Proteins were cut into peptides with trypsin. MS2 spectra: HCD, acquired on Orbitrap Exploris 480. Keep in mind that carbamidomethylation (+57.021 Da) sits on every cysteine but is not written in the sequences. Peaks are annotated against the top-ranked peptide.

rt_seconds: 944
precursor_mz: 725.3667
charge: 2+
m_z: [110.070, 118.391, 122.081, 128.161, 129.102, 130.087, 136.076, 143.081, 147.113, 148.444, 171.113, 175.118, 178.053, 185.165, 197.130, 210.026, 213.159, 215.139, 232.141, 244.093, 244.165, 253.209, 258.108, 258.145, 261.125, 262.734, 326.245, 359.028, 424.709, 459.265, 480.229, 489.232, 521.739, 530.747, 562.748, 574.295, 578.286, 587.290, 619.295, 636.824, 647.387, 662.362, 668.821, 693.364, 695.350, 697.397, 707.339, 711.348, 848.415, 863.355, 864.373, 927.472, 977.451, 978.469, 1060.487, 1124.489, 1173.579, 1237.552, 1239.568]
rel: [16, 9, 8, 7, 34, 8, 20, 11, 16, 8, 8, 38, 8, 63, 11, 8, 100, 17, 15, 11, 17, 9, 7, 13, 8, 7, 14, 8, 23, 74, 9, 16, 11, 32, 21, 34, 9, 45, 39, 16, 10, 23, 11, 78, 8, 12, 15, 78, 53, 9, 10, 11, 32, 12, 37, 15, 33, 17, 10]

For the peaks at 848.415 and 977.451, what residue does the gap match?
Measured gap 129.036 versus residue mass 129.043: a match to glutamate (E).

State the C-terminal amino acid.
Arginine, symbol R.

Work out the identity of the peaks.
y1+ = 175.118, y2+ = 232.141, y5+ = 459.265, y6+ = 574.295, y7+ = 711.348, y8+ = 848.415, y8++ = 424.709, y9+ = 977.451, y9++ = 489.232, y10+ = 1124.489, y10++ = 562.748, y11+ = 1237.552, y11++ = 619.295, y12++ = 668.821, b2+ = 213.159, b3+ = 326.245, y9-H2O++ = 480.229, y10-CH4SO+ = 1060.487, y10-CH4SO++ = 530.747, y11-CH4SO+ = 1173.579, y11-CH4SO++ = 587.290, y12-CH4SO++ = 636.824, b8-CH4SO+ = 927.472, a2+ = 185.165, prec-CH4SO++ = 693.364, internal-GI = 171.113, internal-IM(+15.99) = 261.125, imm H = 110.070

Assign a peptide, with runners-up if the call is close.
IVIM(+15.99)EHHDGGIGR [99%]

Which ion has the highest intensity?
m/z 213.159 is assigned as b2+, that is, the first 2 residues (IV), charge 1+.